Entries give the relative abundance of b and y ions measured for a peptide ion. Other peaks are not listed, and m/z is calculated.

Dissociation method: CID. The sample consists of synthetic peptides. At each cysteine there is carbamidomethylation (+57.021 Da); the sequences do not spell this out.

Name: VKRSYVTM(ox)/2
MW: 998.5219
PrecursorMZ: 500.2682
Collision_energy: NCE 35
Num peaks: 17
166.053 17 y1
228.171 2 b2
267.101 37 y2
366.169 5 y3
367.221 6 b6^2
384.272 8 b3
386.687 1 y6^2
417.745 33 b7^2
450.734 19 y7^2
471.304 3 b4
529.233 1 y4
616.265 3 y5
634.367 16 b5
733.436 100 b6
772.366 17 y6
834.483 27 b7
900.461 2 y7

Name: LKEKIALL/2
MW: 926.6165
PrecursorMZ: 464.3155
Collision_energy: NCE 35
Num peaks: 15
242.186 22 b2
245.186 11 y2
316.223 2 y3
342.226 4 b6^2
371.229 13 b3
398.768 61 b7^2
407.773 52 y7^2
429.307 4 y4
499.324 4 b4
557.402 12 y5
612.408 8 b5
683.445 23 b6
686.445 100 y6
796.529 22 b7
814.540 6 y7

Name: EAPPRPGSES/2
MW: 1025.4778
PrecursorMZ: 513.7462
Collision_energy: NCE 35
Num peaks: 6
413.706 100 y8^2
461.225 4 b9^2
476.199 13 y5
632.300 2 y6
729.353 3 y7
826.405 3 y8

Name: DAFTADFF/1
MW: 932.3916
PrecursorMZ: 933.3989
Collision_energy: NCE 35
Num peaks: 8
334.140 1 b3
435.187 7 b4
499.219 2 y4
506.225 7 b5
600.266 9 y5
621.251 17 b6
747.335 9 y6
768.320 100 b7

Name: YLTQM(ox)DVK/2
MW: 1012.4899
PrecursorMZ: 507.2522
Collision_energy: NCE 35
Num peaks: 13
147.113 2 y1
246.181 23 y2
277.155 28 b2
361.208 2 y3
369.179 8 y6^2
378.202 7 b3
425.721 3 y7^2
636.302 12 y5
653.296 1 b5
737.350 100 y6
768.323 23 b6
850.434 5 y7
867.392 6 b7

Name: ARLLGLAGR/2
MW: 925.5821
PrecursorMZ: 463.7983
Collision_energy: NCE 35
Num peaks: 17
175.119 14 y1
208.634 2 y4^2
228.146 24 b2
232.140 5 y2
237.145 2 y5^2
303.178 11 y3
341.230 5 b3
416.262 10 y4
428.280 8 y8^2
454.314 31 b4
473.283 59 y5
511.335 8 b5
586.367 50 y6
624.419 27 b6
695.456 40 b7
699.451 100 y7
752.478 39 b8